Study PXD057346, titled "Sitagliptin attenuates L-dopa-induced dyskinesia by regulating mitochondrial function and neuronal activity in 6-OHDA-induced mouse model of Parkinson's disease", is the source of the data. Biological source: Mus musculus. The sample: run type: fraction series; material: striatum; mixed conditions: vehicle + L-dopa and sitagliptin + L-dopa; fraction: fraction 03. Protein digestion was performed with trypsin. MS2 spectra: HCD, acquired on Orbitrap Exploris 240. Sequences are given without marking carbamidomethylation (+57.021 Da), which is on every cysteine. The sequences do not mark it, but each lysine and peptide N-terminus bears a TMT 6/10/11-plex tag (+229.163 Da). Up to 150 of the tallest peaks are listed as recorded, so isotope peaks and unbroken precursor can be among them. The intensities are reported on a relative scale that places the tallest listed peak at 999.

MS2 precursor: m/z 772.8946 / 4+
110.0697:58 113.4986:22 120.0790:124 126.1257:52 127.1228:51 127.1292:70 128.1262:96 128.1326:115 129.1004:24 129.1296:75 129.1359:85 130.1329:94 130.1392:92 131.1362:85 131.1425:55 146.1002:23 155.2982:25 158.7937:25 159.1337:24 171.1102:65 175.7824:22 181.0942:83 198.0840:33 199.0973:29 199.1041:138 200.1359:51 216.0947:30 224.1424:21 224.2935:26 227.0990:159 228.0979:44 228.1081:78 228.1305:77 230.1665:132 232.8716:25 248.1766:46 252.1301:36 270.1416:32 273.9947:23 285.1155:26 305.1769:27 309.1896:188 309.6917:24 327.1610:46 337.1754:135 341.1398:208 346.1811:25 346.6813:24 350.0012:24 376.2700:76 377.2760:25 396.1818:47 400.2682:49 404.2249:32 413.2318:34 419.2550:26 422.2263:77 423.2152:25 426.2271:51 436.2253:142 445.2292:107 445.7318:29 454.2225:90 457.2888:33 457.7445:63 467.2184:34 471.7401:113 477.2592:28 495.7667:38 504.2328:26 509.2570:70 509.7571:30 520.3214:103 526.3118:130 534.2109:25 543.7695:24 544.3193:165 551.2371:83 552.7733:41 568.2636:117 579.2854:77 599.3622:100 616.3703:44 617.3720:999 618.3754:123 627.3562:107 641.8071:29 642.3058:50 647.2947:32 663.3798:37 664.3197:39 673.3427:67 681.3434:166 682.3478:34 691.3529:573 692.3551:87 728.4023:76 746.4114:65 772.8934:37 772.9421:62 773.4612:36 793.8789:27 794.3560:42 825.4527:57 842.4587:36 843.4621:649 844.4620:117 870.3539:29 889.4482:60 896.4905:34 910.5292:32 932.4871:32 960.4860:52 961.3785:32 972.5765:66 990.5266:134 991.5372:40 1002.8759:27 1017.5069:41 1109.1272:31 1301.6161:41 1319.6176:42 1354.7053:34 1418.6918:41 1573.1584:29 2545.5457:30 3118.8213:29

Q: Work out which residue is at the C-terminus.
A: K, that is, lysine.

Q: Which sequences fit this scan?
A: AVGSM[Oxidation]PTAGSAGSVPENLNLFPEPGSK
ID confidence: 0.99
Also possible: -

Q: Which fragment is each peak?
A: 120.08 -> immonium F, 126.13 -> reporter ion, 127.12 -> reporter ion, 127.13 -> reporter ion, 128.13 -> reporter ion, 128.13 -> reporter ion, 129.13 -> reporter ion, 129.14 -> reporter ion, 130.13 -> reporter ion, 130.14 -> reporter ion, 131.14 -> reporter ion, 131.14 -> reporter ion, 171.11 -> int PT-CO, 181.09 -> int PT-H2O, 198.08 -> int AGS-H2O, 199.10 -> int PT, 200.14 -> int NL-CO, 216.09 -> int AGS, 227.10 -> int PE, 228.13 -> int NL, 230.17 -> tag ion, 252.13 -> int PTA-H2O, 270.14 -> int PTA, 309.19 -> y4^2+, 309.69 -> y4^2+ M+1, 327.16 -> int PTAG, 341.14 -> int PEN, 376.27 -> y1, 377.28 -> y1 M+1, 400.27 -> b2, 413.23 -> y6-H2O^2+, 454.22 -> int PENL, 457.29 -> b3, 495.77 -> y7^2+, 520.32 -> y3, 526.31 -> b4-H2O, 544.32 -> b4, 568.26 -> int PENLN, 599.36 -> y4-H2O, 617.37 -> y4, 618.38 -> y4 M+1, 627.36 -> b5-CH4SO, 673.34 -> b5-H2O, 681.34 -> int PENLNL, 682.35 -> int PENLNL M+1, 691.35 -> b5, 692.36 -> b5 M+1, 728.40 -> y5-H2O, 746.41 -> y5, 772.89 -> parent^4+, 825.45 -> y6-H2O, 843.46 -> y6, 844.46 -> y6 M+1, 889.45 -> b7, 896.49 -> b8-CH4SO, 932.49 -> a8, 960.49 -> b8, 990.53 -> y7, 991.54 -> y7 M+1, 1017.51 -> b9, 1301.62 -> b13-H2O, 1319.62 -> b13, 1418.69 -> b14